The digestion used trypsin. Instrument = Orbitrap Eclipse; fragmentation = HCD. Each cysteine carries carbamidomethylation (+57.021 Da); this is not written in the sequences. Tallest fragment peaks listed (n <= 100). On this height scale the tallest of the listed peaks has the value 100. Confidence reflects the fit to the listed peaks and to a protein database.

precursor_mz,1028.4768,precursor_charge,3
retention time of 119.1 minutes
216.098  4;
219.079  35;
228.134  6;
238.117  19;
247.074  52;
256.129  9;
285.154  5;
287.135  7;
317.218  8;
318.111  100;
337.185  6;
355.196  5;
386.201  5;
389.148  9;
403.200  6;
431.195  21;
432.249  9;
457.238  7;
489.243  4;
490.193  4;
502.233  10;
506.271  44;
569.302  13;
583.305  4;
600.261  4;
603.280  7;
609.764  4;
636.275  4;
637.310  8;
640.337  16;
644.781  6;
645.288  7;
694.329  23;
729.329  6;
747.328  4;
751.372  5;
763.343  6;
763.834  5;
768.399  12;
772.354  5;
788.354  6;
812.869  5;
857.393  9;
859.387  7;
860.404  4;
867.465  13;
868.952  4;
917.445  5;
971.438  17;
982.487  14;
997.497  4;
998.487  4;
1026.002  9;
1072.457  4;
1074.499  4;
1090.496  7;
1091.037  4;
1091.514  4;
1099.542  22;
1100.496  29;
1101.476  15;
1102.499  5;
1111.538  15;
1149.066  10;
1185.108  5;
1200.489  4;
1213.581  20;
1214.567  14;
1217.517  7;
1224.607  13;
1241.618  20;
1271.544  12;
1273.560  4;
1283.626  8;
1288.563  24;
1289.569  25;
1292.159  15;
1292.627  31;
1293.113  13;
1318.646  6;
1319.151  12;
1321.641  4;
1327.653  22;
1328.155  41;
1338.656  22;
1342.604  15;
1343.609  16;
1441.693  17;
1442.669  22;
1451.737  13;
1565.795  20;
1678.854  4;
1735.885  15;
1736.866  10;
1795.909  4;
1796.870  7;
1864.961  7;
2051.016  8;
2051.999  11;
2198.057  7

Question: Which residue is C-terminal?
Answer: It is arginine (R).

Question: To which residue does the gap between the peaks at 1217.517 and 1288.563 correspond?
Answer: The residue matching the gap of 71.046 is alanine (A), residue mass 71.037.

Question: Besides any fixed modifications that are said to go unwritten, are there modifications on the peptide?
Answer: No, none.

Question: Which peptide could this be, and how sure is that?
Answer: QDAIHYMTEQAPASVVELENYGMPFSR
P(correct): 99%

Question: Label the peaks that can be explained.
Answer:
ion	m/z
y4	506.271
y5	637.310
y6	694.329
y7	857.393
y8	971.438
y9	1100.496
y10	1213.581
y11	1342.604
y12	1441.693
b7	859.387
b10	1217.517
b11	1288.563
b11^2+	644.781
b14^2+	772.354
b23^2+	1289.569
y4-17	489.243
b9-17	1072.457
b10-17	1200.489
b10-18^2+	600.261
b11-17	1271.544
b11-17^2+	636.275
b14-18^2+	763.343
b14-17^2+	763.834
b15-18^2+	812.869
a2	216.098
a3	287.135
internal-PAS-18	238.117
internal-PAS	256.129
internal-PASV	355.196
internal-MTEQ	490.193
internal-PASVVE	583.305
b11^2+ 13C	645.288
y11 13C	1343.609